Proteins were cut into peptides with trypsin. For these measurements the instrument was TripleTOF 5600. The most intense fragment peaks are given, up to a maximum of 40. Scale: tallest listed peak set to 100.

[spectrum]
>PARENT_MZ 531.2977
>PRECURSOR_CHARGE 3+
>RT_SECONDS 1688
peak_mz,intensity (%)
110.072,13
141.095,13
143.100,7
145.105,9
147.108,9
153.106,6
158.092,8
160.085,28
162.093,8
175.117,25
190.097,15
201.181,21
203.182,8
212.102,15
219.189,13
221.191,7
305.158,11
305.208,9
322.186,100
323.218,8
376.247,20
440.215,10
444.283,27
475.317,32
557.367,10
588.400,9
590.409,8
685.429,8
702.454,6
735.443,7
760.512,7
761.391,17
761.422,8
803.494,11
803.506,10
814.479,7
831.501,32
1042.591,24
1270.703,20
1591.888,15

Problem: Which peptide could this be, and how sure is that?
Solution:
1) [+304.2054]-RLQEPNLDFR 99%

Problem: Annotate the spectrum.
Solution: 175.117 (y(1)), 322.186 (y(2)), 761.391 (y(6)), 702.454 (b(3)), 831.501 (b(4)), 1042.591 (b(6)), 1270.703 (b(8)), 158.092 (y(1)-NH3), 305.158 (y(2)-NH3), 557.367 (b(2)-NH3), 685.429 (b(3)-NH3), 803.506 (a(4)), 1591.888 (parent), 212.102 (int. PN), 440.215 (int. PNLD)

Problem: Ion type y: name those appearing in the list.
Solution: y1, y2 and y6.

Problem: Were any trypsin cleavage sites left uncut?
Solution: Total missed: 1 (after R1).

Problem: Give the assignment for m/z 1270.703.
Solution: You are looking at b(8) at m/z 1270.703, which corresponds to the first 8 residues (RLQEPNLD), charge 1+.